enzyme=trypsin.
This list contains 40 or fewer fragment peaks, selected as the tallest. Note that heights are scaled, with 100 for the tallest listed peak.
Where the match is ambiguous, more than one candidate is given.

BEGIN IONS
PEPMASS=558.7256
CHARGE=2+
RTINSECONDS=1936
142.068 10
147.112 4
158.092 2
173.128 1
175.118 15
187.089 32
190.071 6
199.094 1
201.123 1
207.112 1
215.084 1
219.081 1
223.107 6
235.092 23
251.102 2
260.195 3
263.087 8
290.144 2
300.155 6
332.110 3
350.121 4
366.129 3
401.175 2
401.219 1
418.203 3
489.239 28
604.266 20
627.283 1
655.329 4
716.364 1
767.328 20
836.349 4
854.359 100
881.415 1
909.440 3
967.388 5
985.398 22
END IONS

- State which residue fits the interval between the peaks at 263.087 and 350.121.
  Here the gap is 87.034, a match for serine (S) with its residue mass of 87.032.

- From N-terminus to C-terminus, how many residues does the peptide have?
  The peptide is 9 residues long.

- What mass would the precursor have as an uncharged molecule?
  Take the m/z, subtract 1.00728, multiply what remains by 2, and you get 1115.437 Da.

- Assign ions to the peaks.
  175.118  y1+ +R
290.144  y2+ +D
418.203  y3+ +Q
489.239  y4+ +A
604.266  y5+ +D
767.328  y6+ +Y
854.359  y7+ +S
985.398  y8+ +M
263.087  b2+ +MM
350.121  b3+ +S
158.092  y1-NH3+
401.175  y3-NH3+
836.349  y7-H2O+
967.388  y8-H2O+
332.110  b3-H2O+
235.092  a2+
219.081  int. MS
223.107  int. SY-CO
251.102  int. SY
366.129  int. SYD

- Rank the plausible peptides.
  MMSYDAQDR (confidence 0.99)

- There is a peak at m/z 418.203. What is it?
  For m/z 418.203, the assignment is y3+: the last 3 residues (QDR), charge 1+.

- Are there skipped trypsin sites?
  None.

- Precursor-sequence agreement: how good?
  The theoretical value, m/z 558.7261, yields a relative error of -0.8 ppm.